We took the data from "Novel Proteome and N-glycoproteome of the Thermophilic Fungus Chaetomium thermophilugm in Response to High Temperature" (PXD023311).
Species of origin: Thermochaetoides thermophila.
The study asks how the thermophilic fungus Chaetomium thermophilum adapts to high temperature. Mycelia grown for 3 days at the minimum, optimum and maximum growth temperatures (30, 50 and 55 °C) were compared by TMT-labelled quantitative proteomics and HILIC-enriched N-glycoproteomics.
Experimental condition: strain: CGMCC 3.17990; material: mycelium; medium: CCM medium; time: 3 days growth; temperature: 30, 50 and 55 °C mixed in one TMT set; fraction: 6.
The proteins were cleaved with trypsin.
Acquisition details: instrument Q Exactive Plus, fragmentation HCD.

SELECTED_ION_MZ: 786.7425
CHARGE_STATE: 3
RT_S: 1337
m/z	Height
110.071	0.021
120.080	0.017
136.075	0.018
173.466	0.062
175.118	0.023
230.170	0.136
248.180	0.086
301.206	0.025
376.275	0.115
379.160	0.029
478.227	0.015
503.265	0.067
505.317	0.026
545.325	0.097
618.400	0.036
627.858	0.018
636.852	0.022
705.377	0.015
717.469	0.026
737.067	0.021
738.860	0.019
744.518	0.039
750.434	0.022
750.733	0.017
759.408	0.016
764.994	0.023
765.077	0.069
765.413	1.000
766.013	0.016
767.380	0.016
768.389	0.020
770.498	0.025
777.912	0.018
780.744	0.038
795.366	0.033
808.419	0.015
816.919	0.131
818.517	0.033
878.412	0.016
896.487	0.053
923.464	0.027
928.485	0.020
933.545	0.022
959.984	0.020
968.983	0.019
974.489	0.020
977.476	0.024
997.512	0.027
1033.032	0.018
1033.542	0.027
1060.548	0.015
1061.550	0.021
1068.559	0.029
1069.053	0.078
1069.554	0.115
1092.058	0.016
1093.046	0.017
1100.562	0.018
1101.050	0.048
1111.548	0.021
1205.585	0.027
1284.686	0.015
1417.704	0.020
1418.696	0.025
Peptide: (tmt)-ASDYEM(ox)VIDRDTVIEK(tmt) (near certain, 99%)
PTMs: a TMT 6/10/11-plex tag on the N-terminus, oxidation on M6 and a TMT 6/10/11-plex tag on K16; Elemental formula: C96[13C]8H170N22[15N]2O35S; Calculated mass: 2357.2190 Da; Precursor error: -5.7 ppm; Bond coverage: 10 of 15; Source protein: Replication protein A subunit (CTHT_0051760, G0SDH1); Position in protein: 273-288; Taxon: Chaetomium thermophilum; Neutral mass: 2357.206 Da; Stretches of unproven order: S2-D3, Y4-E5, M6-D9
Interpreted peaks:
ion	m/z
y1	376.275
y2	505.317
y3	618.400
y4	717.469
y5	818.517
y6	933.545
y7(2+)	545.325
y13(2+)	928.485
b1	301.206
b3	503.265
b5	795.366
y13-CH4SO(2+)	896.487
y14-NH3(2+)	977.476
b6-CH4SO	878.412
b9-CH4SO	1205.585
a5	767.380
parent-CH4SO(3+)	765.413
parent-H2O(3+)	780.744
Imm-Y	136.075
tag ion	230.170